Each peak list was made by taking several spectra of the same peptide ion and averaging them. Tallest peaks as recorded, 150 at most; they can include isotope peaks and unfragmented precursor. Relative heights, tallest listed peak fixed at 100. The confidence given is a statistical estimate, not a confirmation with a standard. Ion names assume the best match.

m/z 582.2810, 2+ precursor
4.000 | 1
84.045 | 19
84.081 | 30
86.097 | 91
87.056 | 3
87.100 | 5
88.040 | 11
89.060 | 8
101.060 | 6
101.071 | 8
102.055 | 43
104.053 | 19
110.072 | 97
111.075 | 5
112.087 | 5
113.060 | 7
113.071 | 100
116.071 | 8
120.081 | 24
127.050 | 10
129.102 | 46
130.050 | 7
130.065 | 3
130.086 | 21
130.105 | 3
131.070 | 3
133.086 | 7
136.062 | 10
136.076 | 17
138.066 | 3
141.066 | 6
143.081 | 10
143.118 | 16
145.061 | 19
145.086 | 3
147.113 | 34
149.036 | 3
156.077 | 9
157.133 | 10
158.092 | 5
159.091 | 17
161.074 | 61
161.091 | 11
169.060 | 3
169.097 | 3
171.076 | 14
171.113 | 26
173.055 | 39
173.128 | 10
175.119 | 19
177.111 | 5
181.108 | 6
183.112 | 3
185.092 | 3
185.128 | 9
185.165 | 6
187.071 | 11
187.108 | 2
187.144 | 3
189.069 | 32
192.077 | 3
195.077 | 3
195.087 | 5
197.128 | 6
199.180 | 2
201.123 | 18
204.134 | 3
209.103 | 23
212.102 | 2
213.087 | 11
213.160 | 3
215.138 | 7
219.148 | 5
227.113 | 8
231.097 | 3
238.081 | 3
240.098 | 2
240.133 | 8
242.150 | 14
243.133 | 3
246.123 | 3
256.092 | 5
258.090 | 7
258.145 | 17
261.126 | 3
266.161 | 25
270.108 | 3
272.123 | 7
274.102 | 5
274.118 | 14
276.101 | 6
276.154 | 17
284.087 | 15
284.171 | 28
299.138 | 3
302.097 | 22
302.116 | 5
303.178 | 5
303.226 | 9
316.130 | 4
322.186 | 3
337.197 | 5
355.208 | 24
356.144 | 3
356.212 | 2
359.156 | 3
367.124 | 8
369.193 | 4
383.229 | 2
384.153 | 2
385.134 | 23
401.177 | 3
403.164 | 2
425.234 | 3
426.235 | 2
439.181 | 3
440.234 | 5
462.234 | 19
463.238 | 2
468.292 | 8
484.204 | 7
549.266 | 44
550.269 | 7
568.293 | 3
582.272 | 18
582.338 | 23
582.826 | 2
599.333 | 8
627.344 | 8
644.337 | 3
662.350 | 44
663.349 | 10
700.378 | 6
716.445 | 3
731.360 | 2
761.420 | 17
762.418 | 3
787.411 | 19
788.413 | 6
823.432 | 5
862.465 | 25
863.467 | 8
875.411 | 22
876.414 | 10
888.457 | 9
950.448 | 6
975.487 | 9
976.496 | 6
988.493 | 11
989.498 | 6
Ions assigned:
imm K-NH3: 84.081
imm L/I: 86.097
imm L/I iso1: 87.100
imm M: 104.053
imm H: 110.072
imm H iso1: 111.075
y1-H2O: 129.102
y1-NH3: 130.086
y1: 147.113
a2: 161.074
b2: 189.069
b3-H2O: 258.090
y2-H2O: 266.161
b3: 276.101
y2: 284.171
int IAH: 322.186
y3-H2O: 337.197
y3: 355.208
y3 iso1: 356.212
y4: 468.292
p^2: 582.272
y5: 599.333
y6: 700.378
y7: 787.411
y7 iso1: 788.413
y8: 888.457
y9: 975.487
y9 iso1: 976.496
Sequences that fit:
1) GMSTSTMIAHK [99%]
Modifications: none; Molecular formula: C47H82N14O16S2; Theoretical neutral mass: 1162.5475 Da; Matched intensity: 34%; Source protein: Putative phosphotransferase enzyme IIB component SgcB (sgcB, P58035)
Likely co-fragmented peptide: DGETVISWEK/2 at m/z 582.28, with b2 173.055, y2 276.154, b3 302.097, y3 462.234, y4 549.266, y5 662.350, y6 761.420, y7 862.465

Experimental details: The sample was obtained from Escherichia coli. The experiment used HCD for fragmentation.